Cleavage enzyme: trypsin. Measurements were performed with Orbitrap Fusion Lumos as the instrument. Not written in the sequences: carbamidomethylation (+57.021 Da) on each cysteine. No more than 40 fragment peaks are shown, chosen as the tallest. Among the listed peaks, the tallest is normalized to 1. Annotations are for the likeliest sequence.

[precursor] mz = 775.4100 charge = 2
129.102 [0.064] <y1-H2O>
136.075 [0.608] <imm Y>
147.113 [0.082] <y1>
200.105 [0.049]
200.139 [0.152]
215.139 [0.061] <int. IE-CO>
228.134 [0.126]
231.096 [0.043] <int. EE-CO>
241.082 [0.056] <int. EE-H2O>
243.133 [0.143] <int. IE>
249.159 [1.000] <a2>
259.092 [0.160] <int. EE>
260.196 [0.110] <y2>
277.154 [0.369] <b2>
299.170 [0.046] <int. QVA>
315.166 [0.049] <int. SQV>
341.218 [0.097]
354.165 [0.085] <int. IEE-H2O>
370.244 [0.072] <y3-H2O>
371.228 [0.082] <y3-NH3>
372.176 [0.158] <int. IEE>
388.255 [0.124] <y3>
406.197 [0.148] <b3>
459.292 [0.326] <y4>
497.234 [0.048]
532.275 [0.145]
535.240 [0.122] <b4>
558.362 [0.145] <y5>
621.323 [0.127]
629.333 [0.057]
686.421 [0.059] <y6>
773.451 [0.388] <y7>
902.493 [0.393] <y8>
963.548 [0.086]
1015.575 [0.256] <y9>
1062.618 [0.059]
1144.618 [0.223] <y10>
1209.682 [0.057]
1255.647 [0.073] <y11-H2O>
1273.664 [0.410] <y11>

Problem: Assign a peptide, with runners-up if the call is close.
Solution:
1. YIEELESQVAQLK | 99%
Apparently also in the isolation window: NILFVITKPDVYK, charge 2, m/z 775.45; its peaks: 228.134 -> b2, 341.218 -> b3, 621.323 -> y5, 963.548 -> y8, 1062.618 -> y9, 1209.682 -> y10